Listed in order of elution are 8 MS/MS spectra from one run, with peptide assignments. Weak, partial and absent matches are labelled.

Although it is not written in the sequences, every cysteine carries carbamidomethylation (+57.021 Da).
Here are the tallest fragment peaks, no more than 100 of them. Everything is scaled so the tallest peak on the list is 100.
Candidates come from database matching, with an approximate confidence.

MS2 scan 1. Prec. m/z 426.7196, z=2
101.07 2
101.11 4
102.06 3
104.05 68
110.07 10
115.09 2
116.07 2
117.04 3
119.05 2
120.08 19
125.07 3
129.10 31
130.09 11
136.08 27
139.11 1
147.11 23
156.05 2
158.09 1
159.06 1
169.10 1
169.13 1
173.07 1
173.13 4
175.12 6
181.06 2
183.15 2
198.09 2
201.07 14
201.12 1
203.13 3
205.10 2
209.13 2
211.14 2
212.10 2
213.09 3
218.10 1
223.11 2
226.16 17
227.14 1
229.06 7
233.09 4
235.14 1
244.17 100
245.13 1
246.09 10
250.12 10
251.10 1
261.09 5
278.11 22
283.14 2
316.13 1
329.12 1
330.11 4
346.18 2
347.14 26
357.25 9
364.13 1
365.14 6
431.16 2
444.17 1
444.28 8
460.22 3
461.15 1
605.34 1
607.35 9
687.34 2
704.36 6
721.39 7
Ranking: {"MNYSLPK": "99%"}
PTMs: none; Precursor error: +4.1 ppm; Explained intensity: 77%; Observed mass: 851.425 Da
Ion assignments: y1 = 147.11, y2 = 244.17, y3 = 357.25, y4 = 444.28, y5 = 607.35, y6 = 721.39, b2 = 246.09, y1-18 = 129.10, y1-17 = 130.09, y2-18 = 226.16, y2-17 = 227.14, y6-17 = 704.36, b2-17 = 229.06, a2 = 218.10, internal-SL-28 = 173.13, internal-LP-28 = 183.15, internal-SL = 201.12, internal-LP = 211.14, internal-YS-28 = 223.11, internal-YS-18 = 233.09, internal-NY-28 = 250.12, internal-YS = 251.10, internal-NY = 278.11, internal-NYS-18 = 347.14, internal-NYS = 365.14, imm K = 101.11, imm M = 104.05, imm Y = 136.08

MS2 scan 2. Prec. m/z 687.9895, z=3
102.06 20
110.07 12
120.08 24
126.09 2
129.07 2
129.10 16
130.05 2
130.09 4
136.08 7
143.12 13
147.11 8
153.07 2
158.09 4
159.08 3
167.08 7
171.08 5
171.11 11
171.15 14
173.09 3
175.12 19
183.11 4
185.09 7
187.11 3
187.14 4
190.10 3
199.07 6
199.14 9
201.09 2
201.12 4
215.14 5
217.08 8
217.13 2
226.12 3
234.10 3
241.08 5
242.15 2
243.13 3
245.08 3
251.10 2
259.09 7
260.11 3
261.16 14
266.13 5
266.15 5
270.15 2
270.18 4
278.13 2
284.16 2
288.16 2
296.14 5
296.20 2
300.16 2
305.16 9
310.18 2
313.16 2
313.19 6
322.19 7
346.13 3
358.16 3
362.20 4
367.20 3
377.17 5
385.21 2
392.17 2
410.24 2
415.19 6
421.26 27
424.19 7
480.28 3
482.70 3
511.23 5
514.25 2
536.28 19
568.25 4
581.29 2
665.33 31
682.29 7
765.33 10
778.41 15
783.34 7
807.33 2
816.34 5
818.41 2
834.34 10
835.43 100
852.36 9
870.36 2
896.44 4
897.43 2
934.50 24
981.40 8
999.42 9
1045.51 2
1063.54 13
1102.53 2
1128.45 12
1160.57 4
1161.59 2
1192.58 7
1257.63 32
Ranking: {"GTHQSGNTSEEVGLEDVFR": "99%"}
PTMs: none; Precursor error: +3.3 ppm; Explained intensity: 66%; Observed mass: 2060.947 Da
Ion assignments: y1 = 175.12, y2 = 322.19, y3 = 421.26, y4 = 536.28, y5 = 665.33, y6 = 778.41, y7 = 835.43, y8 = 934.50, y9 = 1063.54, y10 = 1192.58, b2 = 159.08, b3 = 296.14, b4 = 424.19, b5 = 511.23, b6 = 568.25, b7 = 682.29, b8 = 783.34, b8^2+ = 392.17, b9 = 870.36, b10 = 999.42, b11 = 1128.45, y1-17 = 158.09, y2-17 = 305.16, y7-17 = 818.41, b3-18 = 278.13, b8-18 = 765.33, b9-18 = 852.36, b10-18 = 981.40, internal-GL-28 = 143.12, internal-GL = 171.11, internal-SE-18 = 199.07, internal-LE-28 = 215.14, internal-SE = 217.08, internal-EE-18 = 241.08, internal-LE = 243.13, internal-ED = 245.08, internal-EE = 259.09, internal-VGL = 270.18, internal-GLE = 300.16, internal-SEE = 346.13, internal-EEV = 358.16, imm E = 102.06, imm H = 110.07, imm F = 120.08

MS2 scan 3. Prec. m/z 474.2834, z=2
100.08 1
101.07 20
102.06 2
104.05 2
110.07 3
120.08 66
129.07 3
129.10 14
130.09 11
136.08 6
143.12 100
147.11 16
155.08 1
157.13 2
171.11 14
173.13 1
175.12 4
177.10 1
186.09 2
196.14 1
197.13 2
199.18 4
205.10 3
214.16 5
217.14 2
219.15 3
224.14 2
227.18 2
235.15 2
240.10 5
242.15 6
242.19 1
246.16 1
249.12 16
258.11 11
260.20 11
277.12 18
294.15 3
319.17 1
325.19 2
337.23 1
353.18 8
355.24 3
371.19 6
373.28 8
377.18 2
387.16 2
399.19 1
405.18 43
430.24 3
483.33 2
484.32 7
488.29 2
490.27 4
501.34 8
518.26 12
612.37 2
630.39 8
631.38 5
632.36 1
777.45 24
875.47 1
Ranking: {"AVFEQLLK": "99%"}
PTMs: none; Precursor error: +3.7 ppm; Explained intensity: 87%; Observed mass: 946.552 Da
Ion assignments: y1 = 147.11, y2 = 260.20, y3 = 373.28, y4 = 501.34, y5 = 630.39, y6 = 777.45, b2 = 171.11, y1-18 = 129.10, y1-17 = 130.09, y2-18 = 242.19, y4-18 = 483.33, y4-17 = 484.32, y5-18 = 612.37, a2 = 143.12, internal-LL-28 = 199.18, internal-QL-28 = 214.16, internal-LL = 227.18, internal-EQ-18 = 240.10, internal-QL = 242.15, internal-FE-28 = 249.12, internal-EQ = 258.11, internal-FE = 277.12, internal-EQL-18 = 353.18, internal-QLL = 355.24, internal-EQL = 371.19, internal-FEQ-18 = 387.16, internal-FEQ = 405.18, internal-FEQL = 518.26, imm Q = 101.07, imm E = 102.06, imm F = 120.08

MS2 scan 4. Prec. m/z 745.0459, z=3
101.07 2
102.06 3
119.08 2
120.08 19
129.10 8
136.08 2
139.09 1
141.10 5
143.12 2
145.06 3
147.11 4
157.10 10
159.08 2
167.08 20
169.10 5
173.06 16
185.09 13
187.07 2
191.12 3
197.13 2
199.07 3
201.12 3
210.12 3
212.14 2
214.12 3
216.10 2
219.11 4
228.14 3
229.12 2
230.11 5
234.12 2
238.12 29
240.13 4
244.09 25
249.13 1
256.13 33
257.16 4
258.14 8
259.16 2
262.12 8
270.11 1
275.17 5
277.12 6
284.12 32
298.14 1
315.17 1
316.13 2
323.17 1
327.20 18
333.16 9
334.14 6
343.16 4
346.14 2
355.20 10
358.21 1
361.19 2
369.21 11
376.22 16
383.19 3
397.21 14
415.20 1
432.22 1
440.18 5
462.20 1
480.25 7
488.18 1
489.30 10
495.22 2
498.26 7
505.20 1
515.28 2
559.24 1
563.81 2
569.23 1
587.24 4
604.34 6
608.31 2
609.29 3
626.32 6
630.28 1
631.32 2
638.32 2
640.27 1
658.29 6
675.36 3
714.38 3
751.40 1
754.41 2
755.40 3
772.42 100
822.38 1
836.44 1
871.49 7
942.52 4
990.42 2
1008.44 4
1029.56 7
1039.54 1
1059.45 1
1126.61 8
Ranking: {"DGAVNFAFEGVPSAVPADITQK": "99%"}
PTMs: none; Precursor error: +4.3 ppm; Explained intensity: 86%; Observed mass: 2232.116 Da
Ion assignments: y1 = 147.11, y2 = 275.17, y3 = 376.22, y4 = 489.30, y6 = 675.36, y7 = 772.42, y8 = 871.49, y9 = 942.52, y10 = 1029.56, y10^2+ = 515.28, y11 = 1126.61, y11^2+ = 563.81, b2 = 173.06, b3 = 244.09, b4 = 343.16, b8 = 822.38, b10 = 1008.44, y1-18 = 129.10, y2-18 = 257.16, y2-17 = 258.14, y3-18 = 358.21, y7-18 = 754.41, y7-17 = 755.40, y12-18^2+ = 604.34, b5-17 = 440.18, b6-17 = 587.24, b7-17 = 658.29, a2 = 145.06, a3 = 216.10, a4 = 315.17, internal-PA-28 = 141.10, internal-GV = 157.10, internal-SA = 159.08, internal-PS-18 = 167.08, internal-PA = 169.10, internal-PS = 185.09, internal-EG = 187.07, internal-FA-28 = 191.12, internal-VP = 197.13, internal-DI-28 = 201.12, internal-VN = 214.12, internal-FA = 219.11, internal-GAV = 228.14, internal-DI = 229.12, internal-TQ = 230.11, internal-NF-28 = 234.12, internal-PSA-18 = 238.12, internal-FE-28 = 249.13, internal-PSA = 256.13, internal-NF = 262.12, internal-FE = 277.12, internal-PAD = 284.12, internal-FEG-18 = 316.13, internal-NFA = 333.16, internal-FEG = 334.14, internal-VPSA = 355.20, internal-VNF = 361.19, internal-EGVP = 383.19, internal-PADI = 397.21, internal-AVNF = 432.22, internal-FAFE = 495.22, internal-PADIT = 498.26, internal-PADITQ = 626.32, imm Q = 101.07, imm E = 102.06, imm F = 120.08

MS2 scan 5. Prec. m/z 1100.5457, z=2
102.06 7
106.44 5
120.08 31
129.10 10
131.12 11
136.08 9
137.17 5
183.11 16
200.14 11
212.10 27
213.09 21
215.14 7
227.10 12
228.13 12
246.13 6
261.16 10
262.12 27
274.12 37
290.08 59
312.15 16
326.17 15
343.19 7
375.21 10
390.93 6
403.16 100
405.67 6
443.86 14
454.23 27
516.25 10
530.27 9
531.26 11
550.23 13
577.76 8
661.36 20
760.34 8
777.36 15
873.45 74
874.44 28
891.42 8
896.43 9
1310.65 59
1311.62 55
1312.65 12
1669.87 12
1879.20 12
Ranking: {"ICELFNIPNPEPDLQSWK": "90%"}
PTMs: only the fixed ones; Precursor error: +4.5 ppm; Explained intensity: 71%; Observed mass: 2199.077 Da
Ion assignments: y5 = 661.36, y7 = 873.45, y11 = 1310.65, b2 = 274.12, b3 = 403.16, b4 = 516.25, b6 = 777.36, y1-18 = 129.10, y4-18 = 530.27, y4-17 = 531.26, b6-17 = 760.34, a2 = 246.13, internal-NI-28 = 200.14, internal-PN = 212.10, internal-PD = 213.09, internal-PE = 227.10, internal-NI = 228.13, internal-LF = 261.16, internal-FN = 262.12, internal-CE = 290.08, internal-PDL = 326.17, internal-PDLQ = 454.23, internal-CELF = 550.23, imm E = 102.06, imm F = 120.08

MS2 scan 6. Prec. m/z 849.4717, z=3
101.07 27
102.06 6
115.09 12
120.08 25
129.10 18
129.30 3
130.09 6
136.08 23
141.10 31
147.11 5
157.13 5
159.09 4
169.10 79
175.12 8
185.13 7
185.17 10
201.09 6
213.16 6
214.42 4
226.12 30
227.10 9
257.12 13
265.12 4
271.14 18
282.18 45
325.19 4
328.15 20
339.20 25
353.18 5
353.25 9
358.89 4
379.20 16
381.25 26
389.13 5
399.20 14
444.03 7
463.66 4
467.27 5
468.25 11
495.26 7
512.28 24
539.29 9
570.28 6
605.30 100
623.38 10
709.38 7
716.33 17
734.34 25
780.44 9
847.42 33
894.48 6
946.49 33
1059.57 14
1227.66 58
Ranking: {"AAQQLPQIEALGVPALVIEPETMK": "90%"}
PTMs: none; Precursor error: +4.2 ppm; Explained intensity: 85%; Observed mass: 2545.393 Da
Ion assignments: y1 = 147.11, y3 = 379.20, y5 = 605.30, y6 = 734.34, y7 = 847.42, y8 = 946.49, y9 = 1059.57, y11 = 1227.66, b3 = 271.14, b4 = 399.20, b5 = 512.28, y1-18 = 129.10, y1-17 = 130.09, y6-18 = 716.33, b5-17 = 495.26, a2 = 115.09, internal-PA-28 = 141.10, internal-AL-28 = 157.13, internal-PA = 169.10, internal-AL = 185.13, internal-LV-28 = 185.17, internal-EA = 201.09, internal-LV = 213.16, internal-PQ = 226.12, internal-EP = 227.10, internal-QQ = 257.12, internal-PAL = 282.18, internal-GVPA = 325.19, internal-PET = 328.15, internal-QLP = 339.20, internal-VPAL = 381.25, internal-PQIE = 468.25, internal-PQIEA = 539.29, internal-PALVIE = 623.38, imm Q = 101.07, imm E = 102.06

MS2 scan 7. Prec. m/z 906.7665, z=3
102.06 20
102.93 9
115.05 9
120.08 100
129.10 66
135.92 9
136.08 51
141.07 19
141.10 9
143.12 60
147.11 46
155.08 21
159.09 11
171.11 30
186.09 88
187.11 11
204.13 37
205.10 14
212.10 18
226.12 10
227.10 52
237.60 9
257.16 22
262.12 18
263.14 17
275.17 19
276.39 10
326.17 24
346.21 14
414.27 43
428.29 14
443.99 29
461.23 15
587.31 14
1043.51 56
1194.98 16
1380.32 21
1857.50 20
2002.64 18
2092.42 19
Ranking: {"GGAVFGAENFANIERDEVFSFDAAGK": "90%"}
PTMs: none; Precursor error: +2.0 ppm; Explained intensity: 40%; Observed mass: 2717.278 Da
Ion assignments: y1 = 147.11, y2 = 204.13, y3 = 275.17, y4 = 346.21, b2 = 115.05, b3 = 186.09, y1-18 = 129.10, y2-17 = 187.11, y3-18 = 257.16, imm E = 102.06, imm F = 120.08

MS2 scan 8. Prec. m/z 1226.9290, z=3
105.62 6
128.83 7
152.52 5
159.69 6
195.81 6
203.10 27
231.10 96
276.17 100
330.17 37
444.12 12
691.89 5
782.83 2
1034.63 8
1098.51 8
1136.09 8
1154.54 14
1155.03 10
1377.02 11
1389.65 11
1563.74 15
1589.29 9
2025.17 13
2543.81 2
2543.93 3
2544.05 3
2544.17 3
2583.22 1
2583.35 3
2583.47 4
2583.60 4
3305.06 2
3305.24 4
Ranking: {"TEVLSQDEIDQLLTAISSGDTEAEEFRPVNDTR": "60%"}
Observed mass: 3677.765 Da
Ion assignments: y2 = 276.17, y13 = 1563.74, y21^2+ = 1154.54, b2 = 231.10, b3 = 330.17, a2 = 203.10

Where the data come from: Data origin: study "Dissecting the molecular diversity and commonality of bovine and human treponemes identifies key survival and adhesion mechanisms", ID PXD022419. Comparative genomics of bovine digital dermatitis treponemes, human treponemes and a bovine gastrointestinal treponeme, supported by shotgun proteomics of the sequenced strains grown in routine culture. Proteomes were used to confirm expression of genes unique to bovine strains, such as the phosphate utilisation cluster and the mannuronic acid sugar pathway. Experimental condition: material: cell pellet. Digestion was done with trypsin. Note that the instrument was Q Exactive.